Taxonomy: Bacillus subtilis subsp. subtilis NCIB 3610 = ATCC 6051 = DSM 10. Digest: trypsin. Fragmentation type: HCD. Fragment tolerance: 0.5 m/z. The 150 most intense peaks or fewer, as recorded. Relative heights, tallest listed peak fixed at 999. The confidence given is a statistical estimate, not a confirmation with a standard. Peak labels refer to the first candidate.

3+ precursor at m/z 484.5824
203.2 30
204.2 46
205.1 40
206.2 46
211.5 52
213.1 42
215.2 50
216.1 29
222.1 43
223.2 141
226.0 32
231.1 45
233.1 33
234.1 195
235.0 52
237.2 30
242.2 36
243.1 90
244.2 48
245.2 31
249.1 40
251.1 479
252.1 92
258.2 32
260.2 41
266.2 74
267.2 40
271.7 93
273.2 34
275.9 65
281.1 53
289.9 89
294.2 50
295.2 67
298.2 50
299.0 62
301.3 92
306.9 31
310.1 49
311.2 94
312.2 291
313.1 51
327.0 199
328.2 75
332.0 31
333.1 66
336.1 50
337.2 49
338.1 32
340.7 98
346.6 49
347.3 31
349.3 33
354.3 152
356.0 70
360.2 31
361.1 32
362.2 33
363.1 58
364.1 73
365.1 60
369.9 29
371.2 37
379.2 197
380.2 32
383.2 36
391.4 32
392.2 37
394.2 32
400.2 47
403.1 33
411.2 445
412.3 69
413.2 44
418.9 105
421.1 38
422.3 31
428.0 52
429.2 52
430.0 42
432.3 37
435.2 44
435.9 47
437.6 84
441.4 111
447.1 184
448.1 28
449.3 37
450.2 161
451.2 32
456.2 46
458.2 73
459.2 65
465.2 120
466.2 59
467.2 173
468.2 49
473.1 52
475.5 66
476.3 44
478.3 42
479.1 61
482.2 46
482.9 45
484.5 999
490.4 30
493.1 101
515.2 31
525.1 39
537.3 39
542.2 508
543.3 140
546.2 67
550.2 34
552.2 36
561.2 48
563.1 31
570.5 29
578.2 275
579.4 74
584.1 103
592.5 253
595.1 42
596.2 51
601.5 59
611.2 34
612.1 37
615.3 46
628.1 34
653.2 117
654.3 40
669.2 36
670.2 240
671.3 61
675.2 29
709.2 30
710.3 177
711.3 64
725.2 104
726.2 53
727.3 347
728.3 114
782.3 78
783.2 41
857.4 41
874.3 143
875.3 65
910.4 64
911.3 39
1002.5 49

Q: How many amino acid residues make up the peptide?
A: 12 residues.

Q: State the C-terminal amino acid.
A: Arginine, i.e. R.

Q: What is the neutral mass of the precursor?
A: Subtract 1.00728 from the m/z and multiply the result by 3: 1450.725 Da.

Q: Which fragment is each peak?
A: 312.2 y2 | 411.2 y3 | 542.2 y4 | 670.2 y5 | 727.3 y6 | 364.1 y6^2 | 874.3 y7 | 437.6 y7^2 | 537.3 y9^2 | 601.5 y10^2 | 251.1 b2 | 379.2 b3 | 450.2 b4 | 578.2 b5 | 725.2 b6 | 363.1 b6^2 | 782.3 b7 | 910.4 b8 | 525.1 y4-17 | 233.1 b2-18 | 361.1 b3-18 | 561.2 b5-17 | 380.2 b3 13C | 412.3 y3 13C | 451.2 b4 13C | 543.3 y4 13C | 579.4 b5 13C | 671.3 y5 13C | 726.2 b6 13C | 728.3 y6 13C | 783.2 b7 13C | 875.3 y7 13C | 911.3 b8 13C

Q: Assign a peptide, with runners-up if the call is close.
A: LHQAQFGQMVHR
Confidence: 0.99

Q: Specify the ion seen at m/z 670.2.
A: That peak, m/z 670.2, is y5: the last 5 residues (QMVHR), charge 1+.

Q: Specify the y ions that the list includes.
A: y2, y3, y4, y5, y6, y7, y9 and y10.